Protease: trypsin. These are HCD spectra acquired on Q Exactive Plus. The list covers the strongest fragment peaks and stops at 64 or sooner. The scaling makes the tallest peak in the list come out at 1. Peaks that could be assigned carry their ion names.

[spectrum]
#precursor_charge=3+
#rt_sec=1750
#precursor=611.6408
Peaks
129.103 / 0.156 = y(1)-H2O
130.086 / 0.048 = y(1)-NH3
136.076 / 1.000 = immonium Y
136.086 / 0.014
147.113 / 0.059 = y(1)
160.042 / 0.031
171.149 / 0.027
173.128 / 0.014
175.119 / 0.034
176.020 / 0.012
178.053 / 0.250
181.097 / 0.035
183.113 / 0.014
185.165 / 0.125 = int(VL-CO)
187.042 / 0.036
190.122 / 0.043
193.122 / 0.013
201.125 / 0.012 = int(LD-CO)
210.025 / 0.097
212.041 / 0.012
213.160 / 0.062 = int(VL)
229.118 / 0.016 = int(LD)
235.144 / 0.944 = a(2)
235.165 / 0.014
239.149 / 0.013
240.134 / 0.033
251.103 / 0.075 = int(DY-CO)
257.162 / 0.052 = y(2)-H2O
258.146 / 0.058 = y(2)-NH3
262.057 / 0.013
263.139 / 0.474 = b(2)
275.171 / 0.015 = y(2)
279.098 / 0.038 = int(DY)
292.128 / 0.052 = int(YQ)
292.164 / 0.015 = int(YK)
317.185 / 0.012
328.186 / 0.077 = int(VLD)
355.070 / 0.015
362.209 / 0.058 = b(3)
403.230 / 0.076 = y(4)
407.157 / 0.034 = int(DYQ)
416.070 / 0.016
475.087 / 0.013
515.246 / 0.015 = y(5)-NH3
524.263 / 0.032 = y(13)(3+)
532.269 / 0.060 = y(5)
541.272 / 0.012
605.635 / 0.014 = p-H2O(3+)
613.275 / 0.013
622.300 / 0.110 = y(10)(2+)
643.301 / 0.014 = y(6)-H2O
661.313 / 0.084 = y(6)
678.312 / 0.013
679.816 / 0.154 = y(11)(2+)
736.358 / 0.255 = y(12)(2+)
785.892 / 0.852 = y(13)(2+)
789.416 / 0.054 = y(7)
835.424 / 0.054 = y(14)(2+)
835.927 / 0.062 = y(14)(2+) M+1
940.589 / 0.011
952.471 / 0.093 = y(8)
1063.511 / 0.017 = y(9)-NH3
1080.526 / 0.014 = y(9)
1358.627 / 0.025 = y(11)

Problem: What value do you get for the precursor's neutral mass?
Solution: The neutral mass is 1831.901 Da, from (m/z − 1.00728) × 3.

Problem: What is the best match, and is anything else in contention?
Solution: YVVLDYQYKEEGAQK (99%)